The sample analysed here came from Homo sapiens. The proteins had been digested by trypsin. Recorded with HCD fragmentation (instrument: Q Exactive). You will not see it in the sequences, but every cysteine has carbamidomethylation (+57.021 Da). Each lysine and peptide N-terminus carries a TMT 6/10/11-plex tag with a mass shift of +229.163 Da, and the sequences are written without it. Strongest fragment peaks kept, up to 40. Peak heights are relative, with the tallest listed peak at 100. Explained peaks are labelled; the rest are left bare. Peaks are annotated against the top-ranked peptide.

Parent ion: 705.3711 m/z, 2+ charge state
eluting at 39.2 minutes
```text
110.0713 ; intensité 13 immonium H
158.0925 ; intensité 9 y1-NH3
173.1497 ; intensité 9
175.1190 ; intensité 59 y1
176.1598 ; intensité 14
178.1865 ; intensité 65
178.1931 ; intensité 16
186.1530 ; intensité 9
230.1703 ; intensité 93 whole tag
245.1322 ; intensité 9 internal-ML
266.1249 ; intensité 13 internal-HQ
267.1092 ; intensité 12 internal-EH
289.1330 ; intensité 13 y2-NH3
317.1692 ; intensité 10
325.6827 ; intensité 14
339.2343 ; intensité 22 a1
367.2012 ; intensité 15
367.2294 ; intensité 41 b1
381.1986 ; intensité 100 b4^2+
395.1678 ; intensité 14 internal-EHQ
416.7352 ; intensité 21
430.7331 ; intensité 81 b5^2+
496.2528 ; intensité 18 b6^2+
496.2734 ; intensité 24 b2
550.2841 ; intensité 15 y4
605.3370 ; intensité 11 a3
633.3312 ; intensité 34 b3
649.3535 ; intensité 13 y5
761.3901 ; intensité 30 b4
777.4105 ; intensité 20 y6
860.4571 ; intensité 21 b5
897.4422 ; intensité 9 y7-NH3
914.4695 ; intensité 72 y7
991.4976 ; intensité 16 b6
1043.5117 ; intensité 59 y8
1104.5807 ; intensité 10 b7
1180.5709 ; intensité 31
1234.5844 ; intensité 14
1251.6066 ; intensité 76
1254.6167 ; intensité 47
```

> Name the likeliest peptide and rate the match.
{"HEHQVMLMR": 0.99}

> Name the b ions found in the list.
b1, b2, b3, b4, b5, b6 and b7.

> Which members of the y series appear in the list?
y1, y4, y5, y6, y7 and y8.

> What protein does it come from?
Non-POU domain-containing octamer-binding protein (NONO, Q15233), residues 305 to 313.